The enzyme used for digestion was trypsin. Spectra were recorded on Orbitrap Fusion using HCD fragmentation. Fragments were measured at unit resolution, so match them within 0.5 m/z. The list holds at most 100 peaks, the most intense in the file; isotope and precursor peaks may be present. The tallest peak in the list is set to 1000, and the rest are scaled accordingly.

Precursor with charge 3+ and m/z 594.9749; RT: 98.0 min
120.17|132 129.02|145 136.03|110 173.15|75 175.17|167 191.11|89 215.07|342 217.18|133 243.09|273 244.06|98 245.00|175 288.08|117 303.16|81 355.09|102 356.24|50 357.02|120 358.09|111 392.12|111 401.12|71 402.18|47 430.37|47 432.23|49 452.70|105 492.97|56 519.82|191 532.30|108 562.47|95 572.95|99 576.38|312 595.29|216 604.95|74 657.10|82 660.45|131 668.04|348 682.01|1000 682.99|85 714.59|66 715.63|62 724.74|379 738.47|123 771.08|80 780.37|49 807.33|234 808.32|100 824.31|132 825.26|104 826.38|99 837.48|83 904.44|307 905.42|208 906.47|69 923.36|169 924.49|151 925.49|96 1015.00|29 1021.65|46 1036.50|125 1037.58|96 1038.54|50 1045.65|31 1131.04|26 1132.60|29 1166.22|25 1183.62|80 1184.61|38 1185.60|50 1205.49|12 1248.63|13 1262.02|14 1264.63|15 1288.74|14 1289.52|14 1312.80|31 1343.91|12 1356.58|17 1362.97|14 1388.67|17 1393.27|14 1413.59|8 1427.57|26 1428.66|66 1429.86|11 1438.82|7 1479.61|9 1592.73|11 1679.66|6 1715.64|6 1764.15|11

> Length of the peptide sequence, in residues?
14 residues long.

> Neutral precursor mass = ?
1781.903 Da, obtained as 3 × (m/z − 1.00728).

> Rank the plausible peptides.
IEIDEFLVNFMEKR - 0.99

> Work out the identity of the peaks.
* 175.17 = y1
* 303.16 = y2
* 432.23 = y3
* 824.31 = y6
* 923.36 = y7
* 1036.50 = y8
* 1183.62 = y9
* 1312.80 = y10
* 657.10 = y10 2+
* 1427.57 = y11
* 714.59 = y11 2+
* 771.08 = y12 2+
* 243.09 = b2
* 807.33 = y6-NH3
* 215.07 = a2
* 120.17 = imm F
* 808.32 = y6-NH3 isotope
* 1037.58 = y8 isotope
* 1184.61 = y9 isotope

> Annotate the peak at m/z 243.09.
The m/z 243.09 peak is b2, meaning the first 2 residues (IE), charge 1+.

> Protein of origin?
Vacuolar protein Sorting 37 homolog A L homeolog isoform X1 (vps37a.L, A0A1L8HU43), residues 340 to 353 (not unique: other genes encoding it, 3).

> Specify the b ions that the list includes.
b2.